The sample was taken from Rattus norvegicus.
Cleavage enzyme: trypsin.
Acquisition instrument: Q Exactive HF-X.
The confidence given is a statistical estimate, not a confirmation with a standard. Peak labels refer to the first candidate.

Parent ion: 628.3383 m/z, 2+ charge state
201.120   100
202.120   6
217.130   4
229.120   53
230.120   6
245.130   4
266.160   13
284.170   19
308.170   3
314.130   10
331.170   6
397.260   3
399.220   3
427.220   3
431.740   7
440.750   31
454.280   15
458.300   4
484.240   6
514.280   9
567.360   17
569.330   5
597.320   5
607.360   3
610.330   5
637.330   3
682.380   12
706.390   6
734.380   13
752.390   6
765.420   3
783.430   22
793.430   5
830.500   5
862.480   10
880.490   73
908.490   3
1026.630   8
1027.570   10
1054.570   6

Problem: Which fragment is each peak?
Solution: y2 284.170; y3 397.260; y4 454.280; y5 567.360; y6 682.380; y7 783.430; y8 880.490; y8++ 440.750; y9 1027.570; y9++ 514.280; b2 229.120; y2-H2O 266.160; y7-H2O 765.420; y8-H2O 862.480; y8-H2O++ 431.740; a2 201.120; int FP 245.130; int GLH 308.170; int PTDI 427.220; int PTDIG 484.240

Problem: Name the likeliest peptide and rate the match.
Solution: DLFPTDIGLHK (very high)